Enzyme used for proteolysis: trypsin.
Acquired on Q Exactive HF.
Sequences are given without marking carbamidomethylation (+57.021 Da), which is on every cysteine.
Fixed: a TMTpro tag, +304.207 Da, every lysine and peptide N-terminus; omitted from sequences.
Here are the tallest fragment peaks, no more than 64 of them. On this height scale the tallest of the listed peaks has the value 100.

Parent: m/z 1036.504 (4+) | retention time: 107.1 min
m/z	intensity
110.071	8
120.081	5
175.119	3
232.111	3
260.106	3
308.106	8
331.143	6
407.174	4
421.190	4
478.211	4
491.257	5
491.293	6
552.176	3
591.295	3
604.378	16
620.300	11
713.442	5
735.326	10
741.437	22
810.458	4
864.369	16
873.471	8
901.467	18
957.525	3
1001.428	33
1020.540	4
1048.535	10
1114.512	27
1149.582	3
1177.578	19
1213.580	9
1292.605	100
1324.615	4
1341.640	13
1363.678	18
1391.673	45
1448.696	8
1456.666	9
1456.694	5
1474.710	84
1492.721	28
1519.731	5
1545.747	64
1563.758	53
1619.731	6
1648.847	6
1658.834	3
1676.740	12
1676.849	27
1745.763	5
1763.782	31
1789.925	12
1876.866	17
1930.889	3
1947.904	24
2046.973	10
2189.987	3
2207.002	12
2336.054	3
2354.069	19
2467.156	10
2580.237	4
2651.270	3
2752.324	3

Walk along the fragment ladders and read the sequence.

Precursor m/z 1036.504 at 4+ works out to 4141.987 Da neutral mass.

y series | from C-terminus | start H2O + H+ (19.018):
y1 175.119: +156.101 = R
y ion 491.257: +316.138 = a gap that fits C(+57.02) + R (order open)
y ion 620.300: +129.043 = E
y ion 735.326: +115.026 = D
y ion 864.369: +129.043 = E
y ion 1001.428: +137.059 = H
y ion 1114.512: +113.084 = L/I
y ion 1213.580: +99.068 = V
y ion 1341.640: +128.060 = Q
y ion 1456.666: +115.026 = D
y ion 1619.731: +163.065 = Y
y ion 1676.740: +57.009 = G
y ion 1763.782: +87.042 = S
y ion 1876.866: +113.084 = L/I
y ion 1947.904: +71.038 = A
y ion 2046.973: +99.069 = V
y ion 2207.002: +160.029 = C(+57.02)
y ion 2354.069: +147.067 = F
y ion 2467.156: +113.087 = L/I
y ion 2580.237: +113.081 = L/I
y ion 2651.270: +71.033 = A
y ion 2752.324: +101.054 = T
Difference between MH+ and the last y ion: 1390.67 = residues left unassigned

b fragments, read from the N-terminus, starting with one proton (1.007):
b1 491.293: +490.286 = W with the terminal +304.21
b2 604.378: +113.085 = L/I
b3 741.437: +137.059 = H
b4 901.467: +160.030 = C(+57.02)
b5 1048.535: +147.068 = F
b6 1177.578: +129.043 = E
b7 1292.605: +115.027 = D
b8 1391.673: +99.068 = V
b9 1492.721: +101.048 = T
b10 1563.758: +71.037 = A
b11 1676.849: +113.091 = L/I
b12 1789.925: +113.076 = L/I

These steps get as far as WLHCFEDVTALLFCVALSGYDQVLHEDE[316.138]R, leaving the gaps open. L stands for leucine or isoleucine, which have the same mass.

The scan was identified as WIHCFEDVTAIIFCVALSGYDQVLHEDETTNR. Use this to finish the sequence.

316.138 = TTN (calculated 316.138)
Calculated mass 4141.984 Da; observed 4141.987 Da.

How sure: 0.99
Assigned peaks:
  175.119 y1
  491.257 y4
  620.300 y5
  735.326 y6
  864.369 y7
  1001.428 y8
  1114.512 y9
  1213.580 y10
  1341.640 y11
  1456.666 y12
  1619.731 y13
  1676.740 y14
  1763.782 y15
  1876.866 y16
  1947.904 y17
  2046.973 y18
  2207.002 y19
  2354.069 y20
  2467.156 y21
  2580.237 y22
  2651.270 y23
  2752.324 y24
  491.293 b1
  604.378 b2
  741.437 b3
  901.467 b4
  1048.535 b5
  1177.578 b6
  1292.605 b7
  1391.673 b8
  1492.721 b9
  1563.758 b10
  1676.849 b11
  1789.925 b12
  1324.615 y11-NH3
  1745.763 y15-H2O
  1930.889 y17-NH3
  2189.987 y19-NH3
  2336.054 y20-H2O
  1474.710 b9-H2O
  1545.747 b10-H2O
  1658.834 b11-H2O
  1456.694 b22-H2O^2
  713.442 a3
  873.471 a4
  1020.540 a5
  1149.582 a6
  1363.678 a8
  1648.847 a11
  232.111 internal-CV-CO
  260.106 internal-CV
  308.106 internal-CF
  331.143 internal-CVA
  407.174 internal-FCV
  421.190 internal-IFC
  478.211 internal-FCVA
  552.176 internal-CFED
  110.071 imm. H
  120.081 imm. F